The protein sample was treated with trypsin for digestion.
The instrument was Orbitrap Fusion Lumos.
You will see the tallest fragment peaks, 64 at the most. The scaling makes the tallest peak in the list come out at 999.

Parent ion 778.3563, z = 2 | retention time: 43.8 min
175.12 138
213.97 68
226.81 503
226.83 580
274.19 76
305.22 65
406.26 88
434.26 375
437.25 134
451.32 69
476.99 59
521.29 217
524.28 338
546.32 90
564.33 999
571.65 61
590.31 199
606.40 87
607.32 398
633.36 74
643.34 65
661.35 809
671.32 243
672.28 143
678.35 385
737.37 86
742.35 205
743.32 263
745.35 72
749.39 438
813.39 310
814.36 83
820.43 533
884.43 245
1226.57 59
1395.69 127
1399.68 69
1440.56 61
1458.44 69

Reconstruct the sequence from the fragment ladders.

The precursor at m/z 778.3563, charge 2+, has a neutral mass of 1554.698 Da.

The y-ion series, read from the C-terminus, with a start of 19.018 (water plus a proton):
y1 175.12: +156.10 = R
y2 274.19: +99.07 = V
y3 437.25: +163.06 = Y
y4 524.28: +87.03 = S
y5 671.32: +147.04 = M(+15.99)
y6 742.35: +71.03 = A
y7 813.39: +71.04 = A
y8 884.43: +71.04 = A
Last y ion to MH+: 671.28 = a gap of unknown composition

In the b series, reading runs from the N-terminus and begins at a proton (1.007):
b1 434.26: +433.25 = E with the terminal +304.21
b2 521.29: +87.03 = S
b3 672.28: +150.99 = C(+47.98)
b4 743.32: +71.04 = A
b5 814.36: +71.04 = A

The peptide matched here is [TMTpro]-ESC[Trioxidation]AAAM[Oxidation]SYVR; its mass is calculated as 1554.698 Da.

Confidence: 90%
Assignments: 175.12 [y(1)]; 274.19 [y(2)]; 437.25 [y(3)]; 524.28 [y(4)]; 671.32 [y(5)]; 742.35 [y(6)]; 813.39 [y(7)]; 884.43 [y(8)]; 434.26 [b(1)]; 521.29 [b(2)]; 672.28 [b(3)]; 743.32 [b(4)]; 814.36 [b(5)]; 607.32 [y(5)-CH4SO]; 678.35 [y(6)-CH4SO]; 749.39 [y(7)-CH4SO]; 820.43 [y(8)-CH4SO]; 406.26 [a(1)]; 305.22 [cleaved tag]